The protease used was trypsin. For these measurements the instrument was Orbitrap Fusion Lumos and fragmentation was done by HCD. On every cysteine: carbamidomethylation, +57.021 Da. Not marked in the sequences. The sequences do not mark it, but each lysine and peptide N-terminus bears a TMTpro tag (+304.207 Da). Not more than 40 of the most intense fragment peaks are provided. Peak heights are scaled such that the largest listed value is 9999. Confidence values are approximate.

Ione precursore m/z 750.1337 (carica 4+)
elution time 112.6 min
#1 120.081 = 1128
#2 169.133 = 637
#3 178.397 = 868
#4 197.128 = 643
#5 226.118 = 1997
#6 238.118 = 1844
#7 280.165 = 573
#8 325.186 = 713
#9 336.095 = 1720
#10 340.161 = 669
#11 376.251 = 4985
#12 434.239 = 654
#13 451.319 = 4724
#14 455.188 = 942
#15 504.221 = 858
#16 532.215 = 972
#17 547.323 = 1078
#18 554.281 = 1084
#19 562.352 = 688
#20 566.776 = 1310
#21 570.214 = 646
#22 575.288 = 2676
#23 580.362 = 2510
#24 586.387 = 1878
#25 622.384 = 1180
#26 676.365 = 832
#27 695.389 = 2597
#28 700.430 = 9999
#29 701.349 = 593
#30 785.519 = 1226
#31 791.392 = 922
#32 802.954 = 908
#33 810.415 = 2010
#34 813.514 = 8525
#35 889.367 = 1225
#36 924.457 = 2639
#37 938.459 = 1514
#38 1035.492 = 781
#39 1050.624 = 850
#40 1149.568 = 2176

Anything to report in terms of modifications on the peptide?
Reportable modification: yes; phosphorylation on T8.

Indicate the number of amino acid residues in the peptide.
Residue count: 21.

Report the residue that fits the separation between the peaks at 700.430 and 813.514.
They sit 113.084 apart, and that matches leucine or isoleucine (L/I) (residue mass 113.084).

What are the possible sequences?
APLNIPGT(+79.97)PVLEDFPQNDDEK
Confidence: high
Also possible: nothing close

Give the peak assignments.
immonium F = 120.081, int PV-CO = 169.133, int PV = 197.128, int PQ = 226.118, int PLN = 325.186, int PGT(+79.97) = 336.095, int PQN = 340.161, b1 = 376.251, y1 = 451.319, int PQND = 455.188, int PGT(+79.97)PV = 532.215, int PVLED = 554.281, y2-H2O = 562.352, y7-NH3^2 = 566.776, int PQNDD = 570.214, y7^2 = 575.288, y2 = 580.362, b3 = 586.387, y3 = 695.389, b4 = 700.430, int PVLEDF = 701.349, a5 = 785.519, y4 = 810.415, b5 = 813.514, y5 = 924.457, y6-NH3 = 1035.492, b8-H3PO4 = 1050.624, y7 = 1149.568

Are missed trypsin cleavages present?
None.

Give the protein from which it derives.
Condensin complex subunit 2 (NCAPH, Q15003), residues 42 to 62.

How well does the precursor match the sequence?
Expected m/z 750.1330; deviation +0.9 ppm.